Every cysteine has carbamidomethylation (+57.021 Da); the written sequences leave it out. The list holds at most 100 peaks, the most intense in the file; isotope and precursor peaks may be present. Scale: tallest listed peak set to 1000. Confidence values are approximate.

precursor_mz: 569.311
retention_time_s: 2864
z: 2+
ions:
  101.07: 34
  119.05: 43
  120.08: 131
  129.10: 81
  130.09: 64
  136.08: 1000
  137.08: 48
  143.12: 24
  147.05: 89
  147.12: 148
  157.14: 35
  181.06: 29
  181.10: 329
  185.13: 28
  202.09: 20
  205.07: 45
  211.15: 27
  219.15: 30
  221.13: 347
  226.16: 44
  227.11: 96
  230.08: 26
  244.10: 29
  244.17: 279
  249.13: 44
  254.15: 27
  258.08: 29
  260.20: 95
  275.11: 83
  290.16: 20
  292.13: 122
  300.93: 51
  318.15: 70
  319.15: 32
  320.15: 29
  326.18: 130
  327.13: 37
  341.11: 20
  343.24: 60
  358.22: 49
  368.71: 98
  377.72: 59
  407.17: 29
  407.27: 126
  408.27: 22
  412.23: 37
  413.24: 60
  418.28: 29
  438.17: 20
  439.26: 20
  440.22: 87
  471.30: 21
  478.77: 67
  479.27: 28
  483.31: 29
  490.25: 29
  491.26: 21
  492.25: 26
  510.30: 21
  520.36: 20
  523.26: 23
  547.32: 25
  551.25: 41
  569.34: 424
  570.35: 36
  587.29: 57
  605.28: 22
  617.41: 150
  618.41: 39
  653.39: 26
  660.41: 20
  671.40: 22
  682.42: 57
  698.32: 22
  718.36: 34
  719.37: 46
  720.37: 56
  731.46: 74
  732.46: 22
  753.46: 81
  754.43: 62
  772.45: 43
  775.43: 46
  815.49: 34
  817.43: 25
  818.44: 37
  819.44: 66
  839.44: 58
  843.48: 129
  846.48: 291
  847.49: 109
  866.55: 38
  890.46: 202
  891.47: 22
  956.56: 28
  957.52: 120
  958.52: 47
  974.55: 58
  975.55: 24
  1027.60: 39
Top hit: YQDNPLFLK
Probability: 0.99
Chemical formula: C54H80N12O15; Intensity explained: 42%; Cleavages seen: 8 of 8; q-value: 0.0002; Residues the ladder does not order: none
Annotation: 101.07 is imm(Q), 120.08 is imm(F), 129.10 is y(1)-H2O+, 130.09 is y(1)-NH3+, 136.08 is imm(Y), 137.08 is imm(Y) 13C, 147.12 is y(1)+, 260.20 is y(2)+, 275.11 is b(2)-NH3+, 292.13 is b(2)+, 327.13 is int DNP, 358.22 is int PLF, 407.27 is y(3)+, 408.27 is y(3)+ 13C, 440.22 is int DNPL, 471.30 is int PLFL, 478.77 is y(8)-H2O++, 479.27 is y(8)-H2O++ 13C, 520.36 is y(4)+, 617.41 is y(5)+, 618.41 is y(5)+ 13C, 731.46 is y(6)+, 732.46 is y(6)+ 13C, 846.48 is y(7)+, 847.49 is y(7)+ 13C, 957.52 is y(8)-NH3+, 958.52 is y(8)-NH3+ 13C, 974.55 is y(8)+, 975.55 is y(8)+ 13C
Probable co-eluting peptide: TFDDLESAIK (2+, m/z 569.79): 249.13 is b(2)+, 418.28 is y(4)+, 547.32 is y(5)+, 660.41 is y(6)+, 775.43 is y(7)+, 890.46 is y(8)+

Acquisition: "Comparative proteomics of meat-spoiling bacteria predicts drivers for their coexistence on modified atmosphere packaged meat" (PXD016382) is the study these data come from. Sample conditions: material: bacterial cells; medium: meat simulation medium; time: exponential growth phase. Protease used: trypsin. Which instrument and fragmentation? Q Exactive HF-X and HCD.